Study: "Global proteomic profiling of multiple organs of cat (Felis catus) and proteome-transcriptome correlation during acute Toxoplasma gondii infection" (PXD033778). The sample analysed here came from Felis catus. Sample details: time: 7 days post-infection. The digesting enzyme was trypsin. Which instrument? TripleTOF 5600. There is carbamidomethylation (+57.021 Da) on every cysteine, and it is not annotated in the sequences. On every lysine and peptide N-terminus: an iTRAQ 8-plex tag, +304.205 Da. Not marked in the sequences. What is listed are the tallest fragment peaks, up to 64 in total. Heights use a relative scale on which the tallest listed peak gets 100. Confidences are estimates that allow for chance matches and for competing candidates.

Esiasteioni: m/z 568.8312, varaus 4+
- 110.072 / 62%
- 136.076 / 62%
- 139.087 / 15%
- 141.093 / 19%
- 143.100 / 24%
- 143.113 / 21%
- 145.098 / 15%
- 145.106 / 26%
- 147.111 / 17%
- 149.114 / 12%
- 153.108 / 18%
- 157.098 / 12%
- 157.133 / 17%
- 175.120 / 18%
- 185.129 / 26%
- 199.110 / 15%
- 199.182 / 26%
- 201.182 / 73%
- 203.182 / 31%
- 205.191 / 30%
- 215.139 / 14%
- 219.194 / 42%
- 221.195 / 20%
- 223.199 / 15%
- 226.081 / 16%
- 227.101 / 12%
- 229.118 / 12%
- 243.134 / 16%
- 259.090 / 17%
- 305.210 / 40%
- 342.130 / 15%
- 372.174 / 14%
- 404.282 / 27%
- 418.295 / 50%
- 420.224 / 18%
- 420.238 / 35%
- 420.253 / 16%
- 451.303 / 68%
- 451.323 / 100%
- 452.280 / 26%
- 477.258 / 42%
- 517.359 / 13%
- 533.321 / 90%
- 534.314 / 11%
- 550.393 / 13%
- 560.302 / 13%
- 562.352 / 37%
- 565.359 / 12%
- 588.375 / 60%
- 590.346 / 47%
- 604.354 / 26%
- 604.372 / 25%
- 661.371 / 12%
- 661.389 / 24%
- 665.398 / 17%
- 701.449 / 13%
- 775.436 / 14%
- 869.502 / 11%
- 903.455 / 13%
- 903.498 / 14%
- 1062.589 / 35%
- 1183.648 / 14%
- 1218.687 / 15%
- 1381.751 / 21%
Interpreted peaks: y1 (451.323), y2 (588.375), y3 (701.449), b1 (418.295), b2 (533.321), b3 (604.354), b4 (661.389), b5 (775.436), b6 (903.498), b9-NH3 (1183.648), int(IEE) (372.174), immonium H (110.072), tag ion (305.210)
First choice: LDAGNQLALIEELHK
Reliability: almost certain, 99%
Mods: only the fixed ones
Matched intensity: 31%
Bond coverage: 9 of 14
Protein's organism: Felis catus
Observed mass: 2271.296 Da
Residues whose order the peaks leave open: L7-E12